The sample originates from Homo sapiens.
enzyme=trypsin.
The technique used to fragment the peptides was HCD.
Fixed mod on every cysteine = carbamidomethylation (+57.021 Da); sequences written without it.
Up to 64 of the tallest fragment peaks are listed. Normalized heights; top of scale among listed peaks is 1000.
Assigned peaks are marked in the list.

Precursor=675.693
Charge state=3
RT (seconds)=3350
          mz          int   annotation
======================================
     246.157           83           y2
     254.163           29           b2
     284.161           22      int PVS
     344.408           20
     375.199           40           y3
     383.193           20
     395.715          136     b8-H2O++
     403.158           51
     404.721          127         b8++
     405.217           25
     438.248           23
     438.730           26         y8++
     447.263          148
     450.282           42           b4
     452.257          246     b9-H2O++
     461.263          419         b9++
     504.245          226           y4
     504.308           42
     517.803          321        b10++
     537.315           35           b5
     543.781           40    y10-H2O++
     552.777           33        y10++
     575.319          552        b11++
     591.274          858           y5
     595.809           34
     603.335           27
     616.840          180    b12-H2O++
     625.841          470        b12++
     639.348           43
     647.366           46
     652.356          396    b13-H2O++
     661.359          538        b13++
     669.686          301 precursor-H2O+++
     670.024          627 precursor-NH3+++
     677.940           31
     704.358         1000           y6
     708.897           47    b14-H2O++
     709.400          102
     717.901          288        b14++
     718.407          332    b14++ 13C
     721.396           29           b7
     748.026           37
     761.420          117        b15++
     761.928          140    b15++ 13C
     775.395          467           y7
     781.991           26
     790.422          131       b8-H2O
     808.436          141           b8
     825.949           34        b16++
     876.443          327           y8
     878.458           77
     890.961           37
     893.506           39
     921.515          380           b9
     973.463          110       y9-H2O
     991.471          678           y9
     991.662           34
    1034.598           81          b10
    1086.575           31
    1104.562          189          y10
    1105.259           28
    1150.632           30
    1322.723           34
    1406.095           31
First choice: PRPVSPSSLLDTAISEEAR (99%)
Mods: none; Chemical formula: C86H145N25O31; Calculated mass: 2024.0538 Da; Protein: Serine/threonine-protein kinase SIK1 (SIK1, P57059); Position in protein: 431-449; Organism: Homo sapiens; Stretches of unproven order: P1-R2, P3-V4, P6-S7, A18-R19